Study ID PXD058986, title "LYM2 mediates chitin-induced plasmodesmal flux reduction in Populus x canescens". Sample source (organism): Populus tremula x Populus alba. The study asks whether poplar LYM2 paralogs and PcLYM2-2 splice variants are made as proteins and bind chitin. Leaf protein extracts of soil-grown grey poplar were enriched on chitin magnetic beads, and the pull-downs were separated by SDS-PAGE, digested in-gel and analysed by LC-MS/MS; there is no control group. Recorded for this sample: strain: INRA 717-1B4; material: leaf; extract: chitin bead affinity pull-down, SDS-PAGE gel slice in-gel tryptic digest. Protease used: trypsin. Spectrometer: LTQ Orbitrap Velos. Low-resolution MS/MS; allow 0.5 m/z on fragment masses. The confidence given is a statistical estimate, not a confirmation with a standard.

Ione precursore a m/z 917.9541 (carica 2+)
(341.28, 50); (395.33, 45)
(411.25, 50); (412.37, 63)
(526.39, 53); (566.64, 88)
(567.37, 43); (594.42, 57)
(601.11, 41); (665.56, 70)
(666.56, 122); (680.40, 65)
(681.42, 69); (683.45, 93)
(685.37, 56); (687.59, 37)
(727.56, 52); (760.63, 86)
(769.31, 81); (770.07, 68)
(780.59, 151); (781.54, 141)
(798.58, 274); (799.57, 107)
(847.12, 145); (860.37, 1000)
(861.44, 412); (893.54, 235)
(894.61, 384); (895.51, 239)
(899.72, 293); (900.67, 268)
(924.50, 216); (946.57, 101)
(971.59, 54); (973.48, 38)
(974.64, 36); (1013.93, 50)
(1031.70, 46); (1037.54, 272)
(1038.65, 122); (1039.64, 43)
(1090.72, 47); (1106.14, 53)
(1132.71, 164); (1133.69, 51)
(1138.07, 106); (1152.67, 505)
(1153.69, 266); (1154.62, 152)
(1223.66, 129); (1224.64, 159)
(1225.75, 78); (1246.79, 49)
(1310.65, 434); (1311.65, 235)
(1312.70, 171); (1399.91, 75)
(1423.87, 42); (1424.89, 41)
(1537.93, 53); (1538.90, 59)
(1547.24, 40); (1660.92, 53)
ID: IAINLSADLPM[+15.9949]NFEDR
Probability correct: 0.99
PTMs: oxidation on M11; Calculated mass: 1833.8931 Da; Share of listed intensity explained: 52%; Bond coverage: 9 of 15; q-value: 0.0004; Order taken from the database: I1-I3, P10-M11, N12-D15
Fragment matches: 1152.67 -> y(9) | 1310.65 -> y(11) | 894.61 -> b(9)-17 | 798.58 -> b(8) | 1037.54 -> y(8) | 1153.69 -> y(9) M+1 | 895.51 -> b(9)-17 M+1 | 1311.65 -> y(11) M+1 | 893.54 -> b(9)-18 | 924.50 -> y(7) | 780.59 -> b(8)-18 | 1223.66 -> y(10) | 666.56 -> b(7)-17 | 1038.65 -> y(8) M+1 | 799.57 -> b(8) M+1 | 683.45 -> b(7) | 760.63 -> y(13)-18(2+) | 769.31 -> y(13)(2+) | 1399.91 -> b(13)-17 | 665.56 -> b(7)-18 | 680.40 -> y(5) | 412.37 -> b(4) | 1538.90 -> y(13) M+1 | 594.42 -> b(6)-18 | 1660.92 -> b(15) | 1537.93 -> y(13) | 395.33 -> b(4)-17 | 1423.87 -> y(12) | 1424.89 -> y(12) M+1